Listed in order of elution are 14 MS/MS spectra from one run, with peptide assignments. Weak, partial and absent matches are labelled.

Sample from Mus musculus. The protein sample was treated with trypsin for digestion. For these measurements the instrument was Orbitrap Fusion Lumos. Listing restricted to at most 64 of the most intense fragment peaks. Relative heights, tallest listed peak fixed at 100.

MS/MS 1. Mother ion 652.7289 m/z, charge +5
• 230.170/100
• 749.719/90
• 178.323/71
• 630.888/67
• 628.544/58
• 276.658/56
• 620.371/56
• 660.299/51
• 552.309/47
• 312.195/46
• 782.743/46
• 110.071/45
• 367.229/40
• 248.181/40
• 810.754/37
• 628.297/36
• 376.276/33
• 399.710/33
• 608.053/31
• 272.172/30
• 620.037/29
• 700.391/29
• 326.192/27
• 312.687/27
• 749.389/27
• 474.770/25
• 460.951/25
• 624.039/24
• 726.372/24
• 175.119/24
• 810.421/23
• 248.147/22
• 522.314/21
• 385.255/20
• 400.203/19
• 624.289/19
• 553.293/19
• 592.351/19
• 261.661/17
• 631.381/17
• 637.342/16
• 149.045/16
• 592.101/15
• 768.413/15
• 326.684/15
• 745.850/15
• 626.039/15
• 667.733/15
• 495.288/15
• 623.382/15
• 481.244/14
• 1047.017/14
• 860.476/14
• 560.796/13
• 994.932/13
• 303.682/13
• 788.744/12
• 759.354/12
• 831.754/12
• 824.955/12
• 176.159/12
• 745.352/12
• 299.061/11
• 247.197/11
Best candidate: unknown
Observed mass: 3258.608 Da

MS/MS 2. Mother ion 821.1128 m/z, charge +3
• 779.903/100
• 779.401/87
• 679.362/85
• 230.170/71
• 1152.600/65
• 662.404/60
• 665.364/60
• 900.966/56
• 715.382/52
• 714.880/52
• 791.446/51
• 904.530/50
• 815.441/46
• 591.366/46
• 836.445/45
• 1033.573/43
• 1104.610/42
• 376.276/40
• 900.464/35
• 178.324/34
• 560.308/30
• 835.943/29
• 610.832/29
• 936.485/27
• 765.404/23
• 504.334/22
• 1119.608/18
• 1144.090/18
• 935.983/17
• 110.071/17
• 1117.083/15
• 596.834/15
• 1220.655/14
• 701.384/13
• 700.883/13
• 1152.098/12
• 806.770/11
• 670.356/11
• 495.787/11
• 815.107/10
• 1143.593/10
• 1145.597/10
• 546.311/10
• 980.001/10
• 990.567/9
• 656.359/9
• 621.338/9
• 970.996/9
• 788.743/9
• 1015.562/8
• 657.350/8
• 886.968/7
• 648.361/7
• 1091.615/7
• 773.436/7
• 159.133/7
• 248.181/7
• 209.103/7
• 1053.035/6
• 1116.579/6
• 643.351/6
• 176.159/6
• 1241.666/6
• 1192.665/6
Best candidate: (tmt)-Q(-nh3)K(tmt)YEETHAELEASQK(tmt)
Probability: 70%
Observed mass: 2460.317 Da
Peaks accounted for:
110.071 imm H
209.103 int. HA
230.170 cleaved tag
376.276 y1
495.787 b4++
504.334 y2
560.308 b5++
591.366 y3
610.832 b6++
621.338 y9++
662.404 y4
670.356 b7-H2O++
679.362 b7++
714.880 b8++
715.382 b8++ 13C
773.436 y5-H2O
779.401 b9++
779.903 b9++ 13C
791.446 y5
815.107 parent-H2O+++
815.441 parent-NH3+++
835.943 b10++
836.445 b10++ 13C
900.464 b11++
900.966 b11++ 13C
904.530 y6
935.983 b12++
936.485 b12++ 13C
990.567 b4
1015.562 y7-H2O
1033.573 y7
1091.615 a5
1104.610 y8
1119.608 b5
1192.665 a6
1220.655 b6
1241.666 y9

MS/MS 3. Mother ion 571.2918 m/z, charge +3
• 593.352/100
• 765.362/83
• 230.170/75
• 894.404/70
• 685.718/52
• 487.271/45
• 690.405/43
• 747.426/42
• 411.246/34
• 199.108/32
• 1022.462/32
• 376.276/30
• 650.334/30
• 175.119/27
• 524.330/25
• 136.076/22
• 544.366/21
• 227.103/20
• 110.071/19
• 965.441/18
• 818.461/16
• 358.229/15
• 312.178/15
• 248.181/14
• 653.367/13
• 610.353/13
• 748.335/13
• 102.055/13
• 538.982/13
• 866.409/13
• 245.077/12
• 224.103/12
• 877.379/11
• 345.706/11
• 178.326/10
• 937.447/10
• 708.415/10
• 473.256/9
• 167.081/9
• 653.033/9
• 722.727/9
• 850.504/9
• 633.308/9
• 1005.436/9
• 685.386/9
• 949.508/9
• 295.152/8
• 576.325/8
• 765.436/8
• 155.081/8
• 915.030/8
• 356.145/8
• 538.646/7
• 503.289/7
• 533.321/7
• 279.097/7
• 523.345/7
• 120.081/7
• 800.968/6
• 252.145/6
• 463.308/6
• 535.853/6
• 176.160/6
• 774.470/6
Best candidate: (tmt)-QEYDEAGPS(-h2o)IVHR
Probability: 90%
Share of listed intensity explained: 70%
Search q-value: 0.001
Observed mass: 1710.854 Da
Peaks accounted for:
102.055 imm E
110.071 imm H
136.076 imm Y
155.081 int. GP
167.081 int. PS(-h2o)
175.119 y1
224.103 int. GPS(-h2o)
230.170 cleaved tag
245.077 int. DE
279.097 int. YD
295.152 y2-NH3
312.178 y2
345.706 y6++
358.229 b1
411.246 y3
487.271 b2
524.330 y4
576.325 y5-NH3
593.352 y5
633.308 b3-NH3
650.334 b3
690.405 y6
747.426 y7
748.335 b4-NH3
765.362 b4
818.461 y8
866.409 a5
877.379 b5-NH3
894.404 b5
937.447 a6
965.441 b6
1005.436 b7-NH3
1022.462 b7

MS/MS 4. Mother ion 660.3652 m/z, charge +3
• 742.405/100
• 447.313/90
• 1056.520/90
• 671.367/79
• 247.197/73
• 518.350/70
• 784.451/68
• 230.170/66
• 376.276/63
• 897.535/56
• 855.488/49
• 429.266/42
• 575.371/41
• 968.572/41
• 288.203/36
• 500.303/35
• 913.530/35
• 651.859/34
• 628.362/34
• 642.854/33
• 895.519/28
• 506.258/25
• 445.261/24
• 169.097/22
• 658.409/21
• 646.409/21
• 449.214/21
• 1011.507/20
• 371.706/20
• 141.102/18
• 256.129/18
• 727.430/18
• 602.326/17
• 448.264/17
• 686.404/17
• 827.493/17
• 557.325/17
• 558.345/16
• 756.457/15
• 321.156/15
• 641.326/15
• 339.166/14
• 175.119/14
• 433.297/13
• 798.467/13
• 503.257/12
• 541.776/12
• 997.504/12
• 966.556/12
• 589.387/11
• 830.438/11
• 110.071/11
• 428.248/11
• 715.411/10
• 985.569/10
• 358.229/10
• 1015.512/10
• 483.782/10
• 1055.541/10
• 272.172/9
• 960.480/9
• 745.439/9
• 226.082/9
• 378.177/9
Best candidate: (tmt)-GAAQNIIAPS(ph)TGAAK(tmt)A
Probability: 50%
Other candidates: (tmt)-GAAQNIIPAS(ph)TGAAK(tmt)A - 15%; (tmt)-GAAQNIIPAST(ph)GAAK(tmt)A - 10%
Observed mass: 1978.074 Da
Peaks accounted for for the first candidate:
230.170 cleaved tag
358.229 b2
429.266 b3
447.313 y2
449.214 y7-NH3++
506.258 y8++
518.350 y3
541.776 y9++
557.325 b4
589.387 y4
646.409 y5
671.367 b5
756.457 a6
784.451 b6
897.535 b7
913.530 y8-H3PO4
968.572 b8
1011.507 y8

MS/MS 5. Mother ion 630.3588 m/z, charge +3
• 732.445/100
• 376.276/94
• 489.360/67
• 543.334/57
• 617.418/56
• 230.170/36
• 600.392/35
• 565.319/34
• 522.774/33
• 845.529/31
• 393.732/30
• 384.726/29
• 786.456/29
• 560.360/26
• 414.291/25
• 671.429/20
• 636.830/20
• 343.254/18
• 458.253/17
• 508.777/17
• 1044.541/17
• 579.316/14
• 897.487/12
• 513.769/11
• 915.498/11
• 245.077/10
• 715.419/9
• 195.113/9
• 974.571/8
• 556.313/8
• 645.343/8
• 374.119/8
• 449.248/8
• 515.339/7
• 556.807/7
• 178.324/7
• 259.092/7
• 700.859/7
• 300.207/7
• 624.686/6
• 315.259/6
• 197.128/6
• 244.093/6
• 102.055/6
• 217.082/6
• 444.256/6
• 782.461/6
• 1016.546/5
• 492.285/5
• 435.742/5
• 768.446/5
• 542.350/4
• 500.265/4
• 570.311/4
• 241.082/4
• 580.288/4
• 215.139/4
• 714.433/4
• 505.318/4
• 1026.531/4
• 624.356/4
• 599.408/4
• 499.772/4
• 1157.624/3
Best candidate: IAEK(tmt)DEEIDQLK(tmt)
Probability: 99%
Share of listed intensity explained: 73%
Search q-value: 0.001
Observed mass: 1888.055 Da
Peaks accounted for:
102.055 imm E
217.082 int. DE-CO
230.170 cleaved tag
241.082 int. EE-H2O
244.093 int. DQ
245.077 int. DE
259.092 int. EE
374.119 int. DEE
376.276 y1
384.726 b5-H2O++
393.732 b5++
449.248 b6-H2O++
458.253 b6++
489.360 y2
513.769 b7-H2O++
522.774 b7++
570.311 b8-H2O++
579.316 b8++
599.408 y3-H2O
600.392 y3-NH3
617.418 y3
624.356 parent-H2O+++
624.686 parent-NH3+++
636.830 b9++
671.429 b4
700.859 b10++
714.433 y4-H2O
715.419 y4-NH3
732.445 y4
768.446 b5-H2O
786.456 b5
845.529 y5
897.487 b6-H2O
915.498 b6
974.571 y6
1016.546 a7
1026.531 b7-H2O
1044.541 b7
1157.624 b8

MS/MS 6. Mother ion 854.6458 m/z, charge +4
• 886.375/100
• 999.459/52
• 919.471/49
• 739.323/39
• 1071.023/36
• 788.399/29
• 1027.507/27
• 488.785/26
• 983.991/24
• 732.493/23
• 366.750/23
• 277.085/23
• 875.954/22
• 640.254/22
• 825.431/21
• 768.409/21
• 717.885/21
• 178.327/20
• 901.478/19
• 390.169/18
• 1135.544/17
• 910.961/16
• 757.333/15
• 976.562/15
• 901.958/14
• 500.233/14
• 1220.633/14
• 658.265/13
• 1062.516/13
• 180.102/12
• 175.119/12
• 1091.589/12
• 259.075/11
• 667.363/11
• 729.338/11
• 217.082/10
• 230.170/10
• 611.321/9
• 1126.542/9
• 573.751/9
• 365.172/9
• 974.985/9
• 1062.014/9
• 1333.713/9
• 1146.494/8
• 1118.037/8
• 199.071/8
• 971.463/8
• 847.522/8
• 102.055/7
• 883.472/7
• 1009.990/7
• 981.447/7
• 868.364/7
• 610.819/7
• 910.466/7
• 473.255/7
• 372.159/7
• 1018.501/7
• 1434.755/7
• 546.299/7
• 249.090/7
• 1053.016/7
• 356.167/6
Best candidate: (tmt)-S(ph)SSSVQ(deam)LM(ox)ESSESTNTTIEDEDTK(tmt)VR
Probability: 90%
Share of listed intensity explained: 88%
Observed mass: 3414.554 Da
Peaks accounted for:
102.055 imm E
175.119 y1
199.071 int. ES-H2O
217.082 int. ES
230.170 cleaved tag
249.090 int. M(ox)E-CO
259.075 int. M(ox)E-H2O
277.085 int. M(ox)E
366.750 y4++
390.169 int. Q(deam)LM(ox)
473.255 b3-H3PO4
488.785 y6++
546.299 y7++
610.819 y8++
611.321 y8++ 13C
640.254 b4-H2O
658.265 b4
667.363 y9++
717.885 y10++
729.338 a5
732.493 y4
739.323 b5-H2O
757.333 b5
768.409 y11++
788.399 b6-H3PO4
825.431 y12++
847.522 y5
868.364 b6-H2O
875.954 y13++
886.375 b6
901.478 b7-H3PO4
910.466 y14-H2O++
910.961 y14-NH3++
919.471 y14++
971.463 a7
974.985 y15-H2O++
976.562 y6
981.447 b7-H2O
983.991 y15++
999.459 b7
1018.501 y16-H2O++
1027.507 y16++
1062.014 y17-H2O++
1062.516 y17-NH3++
1071.023 y17++
1091.589 y7
1126.542 y18-H2O++
1135.544 y18++
1146.494 b8
1220.633 y8
1333.713 y9
1434.755 y10

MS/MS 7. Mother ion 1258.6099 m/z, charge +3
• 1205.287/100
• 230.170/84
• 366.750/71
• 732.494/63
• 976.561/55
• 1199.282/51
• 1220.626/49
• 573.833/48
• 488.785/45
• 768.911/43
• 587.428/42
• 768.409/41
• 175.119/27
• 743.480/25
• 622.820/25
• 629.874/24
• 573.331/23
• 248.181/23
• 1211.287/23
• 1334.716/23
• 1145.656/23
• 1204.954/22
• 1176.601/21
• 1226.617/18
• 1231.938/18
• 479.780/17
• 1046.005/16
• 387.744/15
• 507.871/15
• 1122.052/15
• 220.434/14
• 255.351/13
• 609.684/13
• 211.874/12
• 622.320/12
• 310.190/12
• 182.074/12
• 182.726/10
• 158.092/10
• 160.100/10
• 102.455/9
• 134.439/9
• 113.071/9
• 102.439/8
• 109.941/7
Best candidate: (tmt)-K(tmt)S(ph)SSSVQ(deam)LM(ox)ESSESTNTTIEDEDTK(tmt)VR at M+1
Probability: 75%
Observed mass: 3772.808 Da (M+1 peak)
Peaks accounted for:
158.092 y1-NH3
175.119 y1
230.170 cleaved tag
366.750 y4++
479.780 y6-H2O++
488.785 y6++
573.331 b7-H3PO4++
573.833 b7-H3PO4++ 13C
587.428 b1
622.320 b7++
622.820 b7++ 13C
629.874 b8-H3PO4++
732.494 y4
743.480 b3-H3PO4
768.409 y11++
768.911 y11++ 13C
976.561 y6
1145.656 b7-H3PO4
1220.626 y8
1226.617 b7-NH3

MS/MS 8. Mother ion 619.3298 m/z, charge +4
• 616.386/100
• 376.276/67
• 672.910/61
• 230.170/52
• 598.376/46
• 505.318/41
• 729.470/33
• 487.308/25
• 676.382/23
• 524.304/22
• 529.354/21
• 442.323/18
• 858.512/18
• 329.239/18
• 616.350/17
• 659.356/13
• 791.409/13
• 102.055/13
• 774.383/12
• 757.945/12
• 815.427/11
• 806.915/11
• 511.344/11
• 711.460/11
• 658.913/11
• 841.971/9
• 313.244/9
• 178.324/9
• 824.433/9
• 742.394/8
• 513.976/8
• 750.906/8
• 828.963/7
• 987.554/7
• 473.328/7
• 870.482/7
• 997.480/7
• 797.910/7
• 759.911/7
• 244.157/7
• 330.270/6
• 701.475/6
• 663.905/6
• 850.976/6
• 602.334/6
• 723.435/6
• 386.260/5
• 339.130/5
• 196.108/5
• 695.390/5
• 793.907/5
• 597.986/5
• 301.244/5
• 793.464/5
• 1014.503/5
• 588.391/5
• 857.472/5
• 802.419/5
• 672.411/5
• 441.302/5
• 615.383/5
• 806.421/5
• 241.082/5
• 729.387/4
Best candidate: (tmt)-VISSIEQ(deam)K(tmt)T(ph)SADGNEK(tmt)
Probability: 90%
Share of listed intensity explained: 76%
Observed mass: 2473.290 Da
Peaks accounted for:
102.055 imm E
230.170 cleaved tag
244.157 y2-H2O++
301.244 a1
329.239 b1
376.276 y1
442.323 b2
487.308 y2-H2O
505.318 y2
511.344 b3-H2O
529.354 b3
588.391 a4
598.376 b4-H2O
602.334 y3-NH3
616.350 int. EQ(deam)K(tmt)
616.386 b4
659.356 y4-NH3
663.905 b8-H2O++
672.910 b8++
676.382 y4
695.390 y9-H3PO4++
701.475 a5
711.460 b5-H2O
729.470 b5
757.945 b10-H3PO4++
759.911 y10-H3PO4++
774.383 y5-NH3
791.409 y5
793.464 b11-H3PO4++
824.433 y11-H3PO4++
850.976 b12-H3PO4++
858.512 b6
987.554 b7

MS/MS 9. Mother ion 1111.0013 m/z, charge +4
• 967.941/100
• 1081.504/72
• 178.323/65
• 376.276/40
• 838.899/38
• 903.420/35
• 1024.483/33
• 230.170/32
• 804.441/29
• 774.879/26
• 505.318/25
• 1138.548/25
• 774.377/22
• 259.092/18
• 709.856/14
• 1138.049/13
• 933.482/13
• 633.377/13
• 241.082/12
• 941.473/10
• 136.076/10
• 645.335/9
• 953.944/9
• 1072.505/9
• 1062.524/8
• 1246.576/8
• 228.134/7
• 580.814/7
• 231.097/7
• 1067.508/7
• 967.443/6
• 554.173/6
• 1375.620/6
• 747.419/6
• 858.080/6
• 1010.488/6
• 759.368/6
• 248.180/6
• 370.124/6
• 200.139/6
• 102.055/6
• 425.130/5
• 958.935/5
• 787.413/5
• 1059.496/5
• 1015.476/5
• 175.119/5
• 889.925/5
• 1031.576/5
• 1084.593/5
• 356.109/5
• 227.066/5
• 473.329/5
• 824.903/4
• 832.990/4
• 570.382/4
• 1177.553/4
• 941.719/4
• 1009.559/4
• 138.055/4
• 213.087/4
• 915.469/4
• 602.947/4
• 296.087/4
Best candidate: (tmt)-GEK(tmt)EEEEEEEEEINIY(ph)AVTEEESDEEGNQEK(tmt) at M+1
Probability: 65%
Other candidates: (tmt)-GEK(tmt)EEEEEEEEEINIYAVTEEES(ph)DEEGNQEK(tmt) at M+1 - 30%
The site of the modification is ambiguous.
Observed mass: 4439.976 Da (M+1 peak)
Peaks accounted for for the first candidate:
102.055 imm E
136.076 imm Y
200.139 int. IN-CO
213.087 int. TE-H2O
228.134 int. IN
230.170 cleaved tag
231.097 int. TE
241.082 int. EE-H2O
259.092 int. EE
376.276 y1
505.318 y2
580.814 b6++
633.377 y3
645.335 b7++
709.856 b8++
747.419 y4
774.377 b9++
774.879 b9++ 13C
787.413 y5-NH3
804.441 y5
838.899 b10++
903.420 b11++
915.469 y6-H2O
933.482 y6
958.935 b12-H2O++
967.941 b12++
1015.476 b13-H2O++
1024.483 b13++
1031.576 b5
1062.524 y7
1072.505 b14-H2O++
1081.504 b14++
1138.049 b15++
1138.548 b15++ 13C
1177.553 y8
1246.576 y9-H2O
1375.620 y10-H2O

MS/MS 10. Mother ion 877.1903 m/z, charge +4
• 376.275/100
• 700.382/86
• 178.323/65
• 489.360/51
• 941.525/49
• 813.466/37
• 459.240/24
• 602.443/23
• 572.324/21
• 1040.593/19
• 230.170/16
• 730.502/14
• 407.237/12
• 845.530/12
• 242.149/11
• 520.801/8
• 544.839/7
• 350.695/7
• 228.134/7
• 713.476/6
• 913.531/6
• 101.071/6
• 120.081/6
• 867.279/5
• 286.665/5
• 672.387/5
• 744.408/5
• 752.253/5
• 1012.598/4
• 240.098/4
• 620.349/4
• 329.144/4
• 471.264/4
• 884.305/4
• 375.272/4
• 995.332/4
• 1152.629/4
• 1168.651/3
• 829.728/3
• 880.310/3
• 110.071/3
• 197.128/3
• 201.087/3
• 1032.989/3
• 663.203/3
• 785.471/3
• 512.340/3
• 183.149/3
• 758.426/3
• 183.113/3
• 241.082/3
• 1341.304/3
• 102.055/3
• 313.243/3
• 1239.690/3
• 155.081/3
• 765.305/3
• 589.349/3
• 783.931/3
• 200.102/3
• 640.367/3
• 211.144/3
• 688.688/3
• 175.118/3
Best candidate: (tmt)-NDLQLQVQAEQDNLADAEERC(mmts)DQLIK(tmt) at M+2
Probability: 45%
Other candidates: (tmt)-NDLQLQVQAEQDN(deam)LADAEERC(mmts)DQLIK(tmt) at M+1 - 40%; (tmt)-NDLQLQVQAEQ(deam)DNLADAEERC(mmts)DQLIK(tmt) at M+1 - 10%
The extra dalton could be deamidation or an isotope peak.
Observed mass: 3504.732 Da (M+2 peak)
Peaks accounted for for the first candidate:
101.071 imm Q
102.055 imm E
200.102 int. QA
201.087 int. AE
228.134 int. QV
230.170 cleaved tag
242.149 int. LQ
329.144 int. QAE
376.275 y1
459.240 b2
489.360 y2
572.324 b3
602.443 y3
672.387 a4
700.382 b4
713.476 y4-NH3
730.502 y4
785.471 a5
813.466 b5
845.530 y5
913.531 a6
941.525 b6
1012.598 a7
1040.593 b7
1168.651 b8
1239.690 b9

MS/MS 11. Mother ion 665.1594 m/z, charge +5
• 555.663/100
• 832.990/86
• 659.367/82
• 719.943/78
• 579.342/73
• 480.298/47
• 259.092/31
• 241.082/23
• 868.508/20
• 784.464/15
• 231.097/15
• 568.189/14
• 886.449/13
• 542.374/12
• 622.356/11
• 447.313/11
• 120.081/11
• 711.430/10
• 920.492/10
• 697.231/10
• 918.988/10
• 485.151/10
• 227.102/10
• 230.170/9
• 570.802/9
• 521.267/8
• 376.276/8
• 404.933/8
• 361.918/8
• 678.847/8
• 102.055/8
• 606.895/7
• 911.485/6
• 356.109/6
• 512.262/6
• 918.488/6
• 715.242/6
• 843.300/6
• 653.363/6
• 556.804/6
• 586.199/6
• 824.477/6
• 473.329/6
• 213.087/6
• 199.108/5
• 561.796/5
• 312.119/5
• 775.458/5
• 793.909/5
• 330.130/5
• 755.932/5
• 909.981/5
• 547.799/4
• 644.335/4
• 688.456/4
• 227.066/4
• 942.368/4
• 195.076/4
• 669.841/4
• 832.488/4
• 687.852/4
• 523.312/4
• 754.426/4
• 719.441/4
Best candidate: (tmt)-VGNEY(ph)VTK(tmt)GQTVQQVYN(deam)SVGALAK(tmt)
Probability: 10%
Other candidates: (tmt)-VGN(deam)EY(ph)VTK(tmt)GQTVQQVYNSVGALAK(tmt) - 10%; (tmt)-VGNEY(ph)VTK(tmt)GQTVQQVYNSVGALAK(tmt) at M+1 - 5%
The extra dalton could be deamidation or an isotope peak.
Observed mass: 3320.761 Da
Peaks accounted for for the first candidate:
102.055 imm E
230.170 cleaved tag
376.276 y1
447.313 y2
688.456 y5
754.426 y12++

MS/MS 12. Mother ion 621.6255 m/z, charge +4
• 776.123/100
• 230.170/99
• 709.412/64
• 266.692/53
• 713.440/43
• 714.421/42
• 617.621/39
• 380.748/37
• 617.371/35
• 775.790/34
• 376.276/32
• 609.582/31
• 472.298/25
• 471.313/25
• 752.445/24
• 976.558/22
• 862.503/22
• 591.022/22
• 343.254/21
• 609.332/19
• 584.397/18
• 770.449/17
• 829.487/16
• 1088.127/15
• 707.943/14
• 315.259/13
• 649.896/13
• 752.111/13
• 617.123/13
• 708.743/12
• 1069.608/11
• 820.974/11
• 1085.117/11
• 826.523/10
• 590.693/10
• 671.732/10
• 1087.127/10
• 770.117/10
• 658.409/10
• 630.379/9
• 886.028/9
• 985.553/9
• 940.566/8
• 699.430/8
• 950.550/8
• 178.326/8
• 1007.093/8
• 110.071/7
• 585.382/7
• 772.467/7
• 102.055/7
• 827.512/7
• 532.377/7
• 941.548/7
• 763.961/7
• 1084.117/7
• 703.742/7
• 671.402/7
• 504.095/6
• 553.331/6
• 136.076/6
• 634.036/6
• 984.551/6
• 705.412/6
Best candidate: (tmt)-IQLELNQ(-nh3)VK(tmt)SEIDRK(tmt)
Probability: 70%
Observed mass: 2482.473 Da
Peaks accounted for:
102.055 imm E
230.170 cleaved tag
266.692 y2++
315.259 a1
343.254 b1
376.276 y1
380.748 y4++
471.313 b2
532.377 y2
553.331 y10+++
584.397 b3
591.022 y11+++
617.123 parent-H2O++++
617.371 parent-NH3++++
617.621 parent-NH3++++ 13C
630.379 y3-NH3
634.036 y12+++
658.409 y7-H2O++
671.732 y13+++
707.943 y8-H2O++
713.440 b4
714.421 y14+++
772.467 y9++
820.974 y10-NH3++
826.523 b5
829.487 y10++
862.503 b11++
886.028 y11++
940.566 b6
941.548 y12-H2O++
950.550 y12++
976.558 y6
1007.093 y13++

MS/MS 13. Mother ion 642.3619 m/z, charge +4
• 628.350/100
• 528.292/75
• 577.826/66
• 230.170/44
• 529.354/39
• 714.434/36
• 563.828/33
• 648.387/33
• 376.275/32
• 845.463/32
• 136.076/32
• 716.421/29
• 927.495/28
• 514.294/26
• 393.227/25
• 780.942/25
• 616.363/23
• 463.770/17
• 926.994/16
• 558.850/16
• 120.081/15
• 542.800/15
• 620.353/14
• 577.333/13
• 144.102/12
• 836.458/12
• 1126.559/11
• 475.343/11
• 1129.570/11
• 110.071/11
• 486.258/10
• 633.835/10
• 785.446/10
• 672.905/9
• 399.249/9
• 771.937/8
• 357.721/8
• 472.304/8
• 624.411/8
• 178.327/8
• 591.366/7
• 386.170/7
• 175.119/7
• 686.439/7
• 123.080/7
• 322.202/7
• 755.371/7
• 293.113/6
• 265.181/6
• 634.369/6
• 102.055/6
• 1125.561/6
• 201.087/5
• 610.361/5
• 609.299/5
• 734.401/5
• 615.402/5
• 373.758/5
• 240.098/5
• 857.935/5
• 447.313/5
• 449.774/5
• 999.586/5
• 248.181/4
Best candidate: (tmt)-VK(lac)NAYEESLDQLETLK(tmt)R
Probability: 75%
Observed mass: 2565.418 Da
Peaks accounted for:
102.055 imm E
136.076 imm Y
175.119 y1
230.170 cleaved tag
265.181 b2++
322.202 b3++
357.721 b4++
373.758 y4++
529.354 b2
558.850 y7++
615.402 a3
616.363 y8++
672.905 y9++
686.439 a4
714.434 b4
716.421 y10++
771.937 y11-H2O++
780.942 y11++
836.458 y12-H2O++
845.463 y12++
926.994 y13++
927.495 y13++ 13C

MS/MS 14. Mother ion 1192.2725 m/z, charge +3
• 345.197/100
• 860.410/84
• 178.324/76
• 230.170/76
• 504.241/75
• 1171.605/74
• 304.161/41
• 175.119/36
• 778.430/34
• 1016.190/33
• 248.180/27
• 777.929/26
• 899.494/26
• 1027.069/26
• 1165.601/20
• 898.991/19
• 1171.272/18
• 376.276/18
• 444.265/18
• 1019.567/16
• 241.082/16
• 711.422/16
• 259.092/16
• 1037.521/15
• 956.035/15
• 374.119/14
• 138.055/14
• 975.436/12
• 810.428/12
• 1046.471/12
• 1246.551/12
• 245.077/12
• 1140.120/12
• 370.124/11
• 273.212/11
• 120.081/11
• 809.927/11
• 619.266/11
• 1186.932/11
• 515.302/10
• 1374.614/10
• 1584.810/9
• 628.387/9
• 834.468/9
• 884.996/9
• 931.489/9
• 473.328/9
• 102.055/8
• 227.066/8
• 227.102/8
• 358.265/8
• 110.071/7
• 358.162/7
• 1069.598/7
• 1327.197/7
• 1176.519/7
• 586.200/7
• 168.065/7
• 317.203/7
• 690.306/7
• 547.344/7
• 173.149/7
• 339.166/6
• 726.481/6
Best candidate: (tmt)-MVALMQ(deam)EK(tmt)NDLQLQVQAEADGLADAEER
Probability: 30%
Other candidates: (tmt)-MVALMQEK(tmt)N(deam)DLQLQVQAEADGLADAEER - 25%; (tmt)-MVALMQEK(tmt)NDLQLQVQAEADGLADAEER at M+1 - 10%; (tmt)-MVALMQEK(tmt)NDLQ(deam)LQVQAEADGLADAEER - 5%
Observed mass: 3573.796 Da
Peaks accounted for for the first candidate:
102.055 imm E
175.119 y1
230.170 cleaved tag
304.161 y2
504.241 y4
619.266 y5
690.306 y6
810.428 b10++
860.410 y8
975.436 y9
1046.471 y10
1246.551 y12
1374.614 y13